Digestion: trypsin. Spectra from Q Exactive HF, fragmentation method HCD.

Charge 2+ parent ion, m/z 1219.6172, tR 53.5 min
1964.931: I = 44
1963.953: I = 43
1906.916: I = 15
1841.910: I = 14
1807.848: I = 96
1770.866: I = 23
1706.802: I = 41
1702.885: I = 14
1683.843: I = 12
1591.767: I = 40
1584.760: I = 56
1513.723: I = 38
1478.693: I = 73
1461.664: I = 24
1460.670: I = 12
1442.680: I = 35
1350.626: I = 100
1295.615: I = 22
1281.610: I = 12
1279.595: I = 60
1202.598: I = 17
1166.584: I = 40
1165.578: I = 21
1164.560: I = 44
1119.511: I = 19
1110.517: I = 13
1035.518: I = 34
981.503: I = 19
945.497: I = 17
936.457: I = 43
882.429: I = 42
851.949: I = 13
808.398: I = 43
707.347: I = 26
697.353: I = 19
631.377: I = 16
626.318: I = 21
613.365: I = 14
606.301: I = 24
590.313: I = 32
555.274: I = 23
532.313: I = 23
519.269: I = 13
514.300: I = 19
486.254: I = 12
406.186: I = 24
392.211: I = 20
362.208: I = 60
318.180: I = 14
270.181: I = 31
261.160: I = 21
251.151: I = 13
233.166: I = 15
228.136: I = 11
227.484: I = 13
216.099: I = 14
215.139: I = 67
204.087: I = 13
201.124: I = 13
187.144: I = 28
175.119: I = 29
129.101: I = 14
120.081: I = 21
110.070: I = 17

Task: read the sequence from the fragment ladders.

The precursor at m/z 1219.6172, charge 2+, has a neutral mass of 2437.220 Da.

y series, C-terminal residue first, counted from water plus a proton (19.018):
y1 175.119: +156.101 = R
y3 406.186: +231.067 = a gap that could be A + C(+57.02)
y4 519.269: +113.083 = L/I
y5 606.301: +87.032 = S
y6 707.347: +101.046 = T
y7 808.398: +101.051 = T
y8 936.457: +128.059 = Q
y9 1035.518: +99.061 = V
y10 1164.560: +129.042 = E
y11 1279.595: +115.035 = D
y12 1350.626: +71.031 = A
y13 1478.693: +128.067 = Q
y14 1591.767: +113.074 = L/I
y15 1706.802: +115.035 = D
y16 1807.848: +101.046 = T
y17 1906.916: +99.068 = V
y18 1963.953: +57.037 = G
Delta (MH+ - last y): 474.27 = a stretch that the mass alone does not identify

Reading from the N-terminal end, the b series starts at a proton (1.007):
b2 215.139: +214.132 = a gap that could be L/I + T
b3 362.208: +147.069 = F
b5 532.313: +170.105 = a gap that could be A + V, or G + L/I
b6 631.377: +99.064 = V

Between the cleavages of b 362.208 and y 1963.953, by the precursor mass: 113.07 = L/I

Sequence with mass gaps: <gap 214.132>FLGVTDLQADEVQTTSL<gap 231.067>R. Each L may be isoleucine.

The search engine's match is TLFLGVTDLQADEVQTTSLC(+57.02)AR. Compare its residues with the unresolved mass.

- TL: calculated 214.132, observed 214.132
- C(+57.02)A: calculated 231.068, observed 231.067
Calculated mass 2437.216 Da; observed 2437.220 Da.

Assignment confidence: 99%
Assigned peaks: imm. F (120.081), y1 (175.119), a2 (187.144), int. VT (201.124), b2 (215.139), int. VQ (228.136), int. LF-CO (233.166), int. LF (261.160), int. LGV (270.181), int. FLG (318.180), b3 (362.208), y3 (406.186), b5-H2O (514.300), y4 (519.269), b5 (532.313), y5 (606.301), b6-H2O (613.365), b6 (631.377), y6 (707.347), y7 (808.398), y8 (936.457), y9 (1035.518), y10 (1164.560), y11 (1279.595), y12 (1350.626), y13-H2O (1460.670), y13-NH3 (1461.664), y13 (1478.693), y14 (1591.767), y15 (1706.802), y16 (1807.848), y17 (1906.916), y18 (1963.953)